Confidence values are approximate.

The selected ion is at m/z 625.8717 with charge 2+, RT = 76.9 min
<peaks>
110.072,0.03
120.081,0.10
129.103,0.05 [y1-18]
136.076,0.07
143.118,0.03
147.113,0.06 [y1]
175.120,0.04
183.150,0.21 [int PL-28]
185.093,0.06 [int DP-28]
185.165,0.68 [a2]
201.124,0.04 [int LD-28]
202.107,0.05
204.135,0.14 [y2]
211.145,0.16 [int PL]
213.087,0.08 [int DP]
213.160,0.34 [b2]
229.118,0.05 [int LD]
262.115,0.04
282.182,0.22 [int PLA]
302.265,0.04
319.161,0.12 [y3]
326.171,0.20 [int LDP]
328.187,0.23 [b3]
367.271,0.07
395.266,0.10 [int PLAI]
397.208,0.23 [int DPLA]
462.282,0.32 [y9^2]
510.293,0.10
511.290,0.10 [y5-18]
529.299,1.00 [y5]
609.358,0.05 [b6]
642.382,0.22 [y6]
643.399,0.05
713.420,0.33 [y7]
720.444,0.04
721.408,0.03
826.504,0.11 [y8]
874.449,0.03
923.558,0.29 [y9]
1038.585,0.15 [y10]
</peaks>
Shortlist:
1. VLDPLAIPIDGK: 99%
Formula: C58H99N13O17 | Theoretical neutral mass: 1249.7282 Da | Error: +0.5 ppm | Intensity explained: 89% | Bonds covered: 9 of 11 | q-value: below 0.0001 | Protein match: ATP synthase subunit alpha, chloroplastic (atpA, D1J797) | Protein positions: 106-117 | Organism: Ectocarpus siliculosus | Neutral mass: 1249.729 Da

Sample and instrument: The biological source of the sample is Ectocarpus siliculosus. The sample: strain: Ec32; material: histones from isolated nuclei; extract: acid-extracted histones, SDS-PAGE gel band, protease digest. Proteins were subjected to digestion with trypsin. Acquired on Q Exactive HF-X with HCD.